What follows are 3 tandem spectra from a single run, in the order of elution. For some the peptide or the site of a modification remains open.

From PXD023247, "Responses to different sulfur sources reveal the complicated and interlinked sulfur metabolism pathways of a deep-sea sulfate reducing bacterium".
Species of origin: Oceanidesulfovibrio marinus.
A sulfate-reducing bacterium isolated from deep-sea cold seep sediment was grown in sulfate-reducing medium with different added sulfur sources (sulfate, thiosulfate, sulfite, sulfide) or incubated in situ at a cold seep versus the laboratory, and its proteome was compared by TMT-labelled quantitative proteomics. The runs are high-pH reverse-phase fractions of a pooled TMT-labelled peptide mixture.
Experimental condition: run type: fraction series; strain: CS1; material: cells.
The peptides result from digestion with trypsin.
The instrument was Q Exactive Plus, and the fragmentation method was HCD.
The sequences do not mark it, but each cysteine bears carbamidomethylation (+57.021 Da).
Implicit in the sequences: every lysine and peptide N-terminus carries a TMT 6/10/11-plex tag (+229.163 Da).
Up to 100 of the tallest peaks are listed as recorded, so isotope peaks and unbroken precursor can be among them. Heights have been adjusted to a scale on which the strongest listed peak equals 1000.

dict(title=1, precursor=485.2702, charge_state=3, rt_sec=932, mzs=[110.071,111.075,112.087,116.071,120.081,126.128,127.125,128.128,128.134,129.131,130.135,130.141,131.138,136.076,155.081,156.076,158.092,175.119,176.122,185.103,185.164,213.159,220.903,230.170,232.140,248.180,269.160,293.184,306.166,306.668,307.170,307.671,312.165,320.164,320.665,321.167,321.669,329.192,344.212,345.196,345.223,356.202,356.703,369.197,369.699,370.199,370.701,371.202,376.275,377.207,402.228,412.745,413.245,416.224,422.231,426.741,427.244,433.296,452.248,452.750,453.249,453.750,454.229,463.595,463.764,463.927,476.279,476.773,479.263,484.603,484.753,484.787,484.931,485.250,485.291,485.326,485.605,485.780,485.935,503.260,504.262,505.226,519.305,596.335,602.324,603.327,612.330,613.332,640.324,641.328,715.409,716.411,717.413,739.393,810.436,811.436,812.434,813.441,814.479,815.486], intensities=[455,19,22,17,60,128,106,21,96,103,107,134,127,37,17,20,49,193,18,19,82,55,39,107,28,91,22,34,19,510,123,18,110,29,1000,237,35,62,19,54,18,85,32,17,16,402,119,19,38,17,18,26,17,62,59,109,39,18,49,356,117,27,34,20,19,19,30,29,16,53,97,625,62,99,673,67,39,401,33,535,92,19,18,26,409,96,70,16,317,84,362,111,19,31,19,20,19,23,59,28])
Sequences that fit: {"DTGHVLVSSPGR": 0.99}
Modifications: only the fixed ones; Backbone bonds with an ion: 10 of 11; Measured neutral mass: 1452.789 Da
Annotation:
b4++	320.665
b3+	503.260
Imm-H	110.071
y6+	602.324
b5++	370.199
y7+	715.409
b4+	640.324
b4++ isotope	321.167
y1+	175.119
tag reporter	130.141
tag reporter	126.128
tag reporter	131.138
b5++ isotope	370.701
y7+ isotope	716.411
y3-NH3+	312.165
b6++	426.741
tag reporter	130.135
tag ion	230.170
tag reporter	127.125
tag reporter	129.131
tag reporter	128.134
y6+ isotope	603.327
b3+ isotope	504.262
b4+ isotope	641.328
int. VL-CO	185.164
a4+	612.330
y3+	329.192
y4+	416.224
y8+	814.479
int. VL	213.159
b1+	345.196
y1-NH3+	158.092
b6++ isotope	427.244
b4++ 2nd isotope	321.669
b5+	739.393
b7++	476.279
y8+ isotope	815.486
y2+	232.140
Imm-R-NH3	112.087
tag reporter	128.128
b5++ 2nd isotope	371.202
Imm-H isotope	111.075
y7+ 2nd isotope	717.413
y1+ isotope	176.122
int. PG	155.081
a4+ isotope	613.332
prec-H2O+++	479.263

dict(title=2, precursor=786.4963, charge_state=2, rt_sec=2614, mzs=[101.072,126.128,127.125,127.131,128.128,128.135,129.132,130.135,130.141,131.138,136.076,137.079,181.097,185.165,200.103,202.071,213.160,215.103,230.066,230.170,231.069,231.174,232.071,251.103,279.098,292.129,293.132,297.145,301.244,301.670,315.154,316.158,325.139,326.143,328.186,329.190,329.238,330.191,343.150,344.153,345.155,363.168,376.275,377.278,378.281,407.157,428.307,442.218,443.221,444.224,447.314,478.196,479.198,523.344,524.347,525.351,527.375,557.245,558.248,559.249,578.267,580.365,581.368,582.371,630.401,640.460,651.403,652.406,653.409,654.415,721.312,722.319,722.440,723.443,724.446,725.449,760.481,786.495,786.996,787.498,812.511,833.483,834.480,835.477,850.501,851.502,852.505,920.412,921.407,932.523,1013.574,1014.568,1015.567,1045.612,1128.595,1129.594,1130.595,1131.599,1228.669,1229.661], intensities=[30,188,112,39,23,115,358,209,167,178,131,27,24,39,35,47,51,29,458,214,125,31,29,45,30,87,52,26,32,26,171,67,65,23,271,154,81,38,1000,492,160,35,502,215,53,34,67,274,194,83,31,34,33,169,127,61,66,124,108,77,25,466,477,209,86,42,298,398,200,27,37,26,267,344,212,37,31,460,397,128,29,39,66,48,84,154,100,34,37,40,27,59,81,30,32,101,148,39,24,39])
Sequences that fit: {"VVVLGDAEIAK": 0.80}
Measured neutral mass: 1570.978 Da
Annotation:
y1+	376.275
prec++	786.495
prec++ isotope	786.996
tag reporter	129.132
y1+ isotope	377.278
tag ion	230.170
tag reporter	130.135
tag reporter	126.128
tag reporter	131.138
tag reporter	130.141
prec++ 2nd isotope	787.498
tag reporter	128.135
tag reporter	127.125
b1+	329.238
b2+	428.307
b3+	527.375
y1+ 2nd isotope	378.281
b4+	640.460
y7+	932.523
tag reporter	127.131
a1+	301.244
y5+	760.481
y2+	447.314
tag ion isotope	231.174
y8+	1045.612
b6+	812.511
tag reporter	128.128

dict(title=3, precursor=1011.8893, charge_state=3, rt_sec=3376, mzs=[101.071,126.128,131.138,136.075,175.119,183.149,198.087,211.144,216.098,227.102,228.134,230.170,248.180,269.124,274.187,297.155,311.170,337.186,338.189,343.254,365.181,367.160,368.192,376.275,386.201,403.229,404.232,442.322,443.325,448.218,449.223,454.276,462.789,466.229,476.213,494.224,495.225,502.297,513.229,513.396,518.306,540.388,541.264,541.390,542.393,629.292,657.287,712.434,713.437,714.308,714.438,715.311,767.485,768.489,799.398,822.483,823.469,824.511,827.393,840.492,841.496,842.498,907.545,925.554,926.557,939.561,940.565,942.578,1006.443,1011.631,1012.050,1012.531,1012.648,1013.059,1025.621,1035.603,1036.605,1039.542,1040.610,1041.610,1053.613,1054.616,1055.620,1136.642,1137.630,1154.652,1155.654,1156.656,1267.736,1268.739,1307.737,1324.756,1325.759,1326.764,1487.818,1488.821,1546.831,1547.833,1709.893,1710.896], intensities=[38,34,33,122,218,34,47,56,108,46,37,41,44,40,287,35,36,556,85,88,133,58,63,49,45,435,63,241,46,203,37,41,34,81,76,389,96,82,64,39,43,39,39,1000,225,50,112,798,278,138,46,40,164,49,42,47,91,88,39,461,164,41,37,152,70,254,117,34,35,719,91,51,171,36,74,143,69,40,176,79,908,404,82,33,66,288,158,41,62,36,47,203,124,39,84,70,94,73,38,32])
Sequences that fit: {"LVVPEGTQPD[Dehydrated]GLEYGLNTVQPLVEVR": 0.80}
Measured neutral mass: 3032.646 Da
Annotation:
b3+	541.390
b8+	1053.613
y6+	712.434
y7+	840.492
y3+	403.229
b8+ isotope	1054.616
int. PD[Dehydrated]GLE	494.224
y10+	1154.652
y2+	274.187
y6+ isotope	713.437
y8+	939.561
b2+	442.322
b3+ isotope	542.393
y1+	175.119
int. YGLN	448.218
y12+	1324.756
y9+	1040.610
y7+ isotope	841.496
b5+	767.485
y10+ isotope	1155.654
b7+	925.554
b8-H2O+	1035.603
int. PD[Dehydrated]GL	365.181
y12+ isotope	1325.759
Imm-Y	136.075
y8+ isotope	940.565
int. PD[Dehydrated]GLEY	657.287
int. NT	216.098
int. PD[Dehydrated]GLE isotope	495.225
b13+	1546.831
y7-NH3+	823.469
b1+	343.254
b6+	824.511
y13+	1487.818
y4+	502.297
b8+ 2nd isotope	1055.620
y9+ isotope	1041.610
a8+	1025.621
b13+ isotope	1547.833
b7+ isotope	926.557
y13+ isotope	1488.821
b8-H2O+ isotope	1036.605
y10-NH3+	1137.630
int. PEGTQ	513.229
y3+ isotope	404.232
y11+	1267.736
int. PL	211.144
b5+ isotope	768.489
y7-H2O+	822.483
int. NT-H2O	198.087
y12-NH3+	1307.737
int. PE	227.102
b2+ isotope	443.325
y6+ 2nd isotope	714.438
y3-NH3+	386.201
tag ion	230.170
y10+ 2nd isotope	1156.656
y7+ 2nd isotope	842.498
a3+	513.396
y12+ 2nd isotope	1326.764
b14+	1709.893
Imm-Q	101.071
b7-H2O+	907.545
int. LN	228.134
int. YGLN isotope	449.223
y11+ isotope	1268.739
tag reporter	126.128
int. PL-CO	183.149
y10-H2O+	1136.642
tag reporter	131.138
b14+ isotope	1710.896